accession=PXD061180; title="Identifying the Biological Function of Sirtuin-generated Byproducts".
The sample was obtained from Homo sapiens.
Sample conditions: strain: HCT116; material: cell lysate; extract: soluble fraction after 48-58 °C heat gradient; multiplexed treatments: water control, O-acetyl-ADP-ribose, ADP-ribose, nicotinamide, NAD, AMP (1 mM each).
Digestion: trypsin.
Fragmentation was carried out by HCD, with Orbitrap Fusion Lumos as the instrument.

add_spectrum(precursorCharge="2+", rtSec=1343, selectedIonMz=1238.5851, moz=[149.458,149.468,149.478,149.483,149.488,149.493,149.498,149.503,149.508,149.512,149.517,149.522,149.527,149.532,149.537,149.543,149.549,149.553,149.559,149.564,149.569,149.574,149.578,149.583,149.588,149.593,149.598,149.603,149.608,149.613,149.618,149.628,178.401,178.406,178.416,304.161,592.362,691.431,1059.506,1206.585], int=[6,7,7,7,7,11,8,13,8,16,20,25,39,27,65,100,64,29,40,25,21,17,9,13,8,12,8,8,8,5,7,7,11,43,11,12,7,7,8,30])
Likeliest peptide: [TMTpro]-SSIVSNC[Carbamidomethyl]SVDSM[Oxidation]SAALQDER [about even]
Measured neutral mass: 2475.156 Da
Identified fragments: 304.161 is y2, 592.362 is b3, 691.431 is b4, 1059.506 is y10-64, 1206.585 is precursor-64^2